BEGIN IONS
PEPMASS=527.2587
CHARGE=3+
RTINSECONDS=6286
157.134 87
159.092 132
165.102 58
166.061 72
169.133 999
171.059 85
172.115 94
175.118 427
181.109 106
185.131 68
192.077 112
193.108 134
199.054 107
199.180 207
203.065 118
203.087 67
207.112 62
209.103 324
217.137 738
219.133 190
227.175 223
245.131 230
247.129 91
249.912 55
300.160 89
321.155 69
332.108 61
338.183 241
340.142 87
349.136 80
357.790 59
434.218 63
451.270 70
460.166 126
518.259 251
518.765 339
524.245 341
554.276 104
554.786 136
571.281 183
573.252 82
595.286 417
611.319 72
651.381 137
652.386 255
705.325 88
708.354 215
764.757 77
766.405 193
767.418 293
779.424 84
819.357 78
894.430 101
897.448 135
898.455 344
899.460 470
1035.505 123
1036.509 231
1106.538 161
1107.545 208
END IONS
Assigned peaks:
175.118 → y1
595.286 → y5
524.245 → y4
338.183 → y2
460.166 → b4
203.065 → b2
894.430 → y8
573.252 → b5
321.155 → y2-NH3
332.108 → b3
Best candidate: SDEQIIDALAGEYR (prob. 99%)
PTMs: none | Formula: C67H106N18O26 | Calculated monoisotopic mass: 1578.7526 Da | Intensity explained: 18% | Cleavages seen: 9 of 13 | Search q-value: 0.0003 | Residues whose order the peaks leave open: S1-D2, D7-L9, G11-E12

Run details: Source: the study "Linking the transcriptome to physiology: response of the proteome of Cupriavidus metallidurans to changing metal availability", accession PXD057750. Sampled organism(s): Cupriavidus metallidurans CH34. Sample details: medium: Tris-buffered mineral salt medium with sodium gluconate. Cleavage enzyme: trypsin. Fragment spectra were generated by HCD and measured on Orbitrap Exploris 480.